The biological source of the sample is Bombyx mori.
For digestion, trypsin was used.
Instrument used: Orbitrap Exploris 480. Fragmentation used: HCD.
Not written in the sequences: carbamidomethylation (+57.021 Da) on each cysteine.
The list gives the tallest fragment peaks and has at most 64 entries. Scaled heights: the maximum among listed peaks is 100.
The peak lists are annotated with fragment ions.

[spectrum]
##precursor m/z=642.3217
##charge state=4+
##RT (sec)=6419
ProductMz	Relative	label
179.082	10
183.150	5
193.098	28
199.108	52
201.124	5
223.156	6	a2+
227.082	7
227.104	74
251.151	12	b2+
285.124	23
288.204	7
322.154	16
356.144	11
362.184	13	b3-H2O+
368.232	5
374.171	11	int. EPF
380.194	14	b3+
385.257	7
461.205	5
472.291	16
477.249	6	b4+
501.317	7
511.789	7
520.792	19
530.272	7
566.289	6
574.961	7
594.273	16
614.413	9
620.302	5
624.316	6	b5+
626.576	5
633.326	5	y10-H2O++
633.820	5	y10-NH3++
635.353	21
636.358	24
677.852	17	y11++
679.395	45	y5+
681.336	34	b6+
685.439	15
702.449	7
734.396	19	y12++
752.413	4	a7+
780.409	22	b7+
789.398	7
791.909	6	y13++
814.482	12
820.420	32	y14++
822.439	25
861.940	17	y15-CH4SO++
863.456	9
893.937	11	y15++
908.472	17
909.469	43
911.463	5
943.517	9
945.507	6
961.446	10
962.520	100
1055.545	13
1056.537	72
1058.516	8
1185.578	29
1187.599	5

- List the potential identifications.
  HLEPFGVM(+15.99)GDLATTMRDPLFFR (confident)